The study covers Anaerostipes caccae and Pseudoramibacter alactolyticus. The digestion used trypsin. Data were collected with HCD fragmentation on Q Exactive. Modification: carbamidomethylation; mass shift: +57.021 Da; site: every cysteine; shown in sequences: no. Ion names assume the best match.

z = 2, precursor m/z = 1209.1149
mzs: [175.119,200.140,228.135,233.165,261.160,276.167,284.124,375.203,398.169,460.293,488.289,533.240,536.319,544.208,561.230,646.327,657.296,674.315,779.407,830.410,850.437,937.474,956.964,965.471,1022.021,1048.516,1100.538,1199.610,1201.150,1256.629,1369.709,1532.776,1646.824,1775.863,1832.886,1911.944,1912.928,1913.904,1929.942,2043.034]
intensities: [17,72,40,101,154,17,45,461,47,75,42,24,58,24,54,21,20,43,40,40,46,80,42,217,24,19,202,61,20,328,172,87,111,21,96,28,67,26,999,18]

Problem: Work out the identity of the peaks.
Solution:
- y1 +R, 175.119
- y2 +T, 276.167
- y4 +FL, 536.319
- y6 +NE, 779.407
- y7 +A, 850.437
- y8 +S, 937.474
- y9 +Y, 1100.538
- y10 +V, 1199.610
- y11 +G, 1256.629
- y12 +L, 1369.709
- y13 +Y, 1532.776
- y14 +N, 1646.824
- y15 +E, 1775.863
- y16 +G, 1832.886
- y17 +P, 1929.942
- y17++, 965.471
- y18 +I, 2043.034
- y18++, 1022.021
- b2 +FL, 261.160
- b3 +N, 375.203
- b4 +I, 488.289
- b9, 1048.516
- y17-NH3++, 956.964
- a2, 233.165
- a4, 460.293
- internal LN-CO, 200.140
- internal LN, 228.135
- internal PGE, 284.124
- internal PGEN, 398.169
- internal PGENY, 561.230
- internal PGENYL, 674.315

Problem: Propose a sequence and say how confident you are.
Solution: FLNIPGENYLGVYSANEFLTR - confident, 99%

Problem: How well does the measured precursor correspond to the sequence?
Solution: m/z calculated: 1209.1104. Resulting error: +3.7 ppm.